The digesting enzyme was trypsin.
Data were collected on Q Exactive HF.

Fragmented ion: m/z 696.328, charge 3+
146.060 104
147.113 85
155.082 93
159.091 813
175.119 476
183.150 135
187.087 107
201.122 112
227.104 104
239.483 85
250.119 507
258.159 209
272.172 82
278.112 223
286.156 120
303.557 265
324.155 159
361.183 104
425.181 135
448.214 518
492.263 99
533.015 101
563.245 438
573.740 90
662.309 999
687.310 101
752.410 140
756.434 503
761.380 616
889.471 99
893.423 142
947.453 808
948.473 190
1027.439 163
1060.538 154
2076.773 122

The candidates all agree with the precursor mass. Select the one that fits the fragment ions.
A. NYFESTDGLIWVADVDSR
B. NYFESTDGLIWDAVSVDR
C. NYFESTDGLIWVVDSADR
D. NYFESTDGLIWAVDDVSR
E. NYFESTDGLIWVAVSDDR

C.

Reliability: near certain
Fragment matches: 662.309 [y6] | 159.091 [imm. W] | 947.453 [y8] | 761.380 [y7] | 448.214 [y4] | 250.119 [a2] | 175.119 [y1] | 563.245 [y5] | 278.112 [b2] | 258.159 [int WV-CO] | 1027.439 [b9] | 1060.538 [y9] | 425.181 [b3] | 286.156 [int WV] | 361.183 [y3]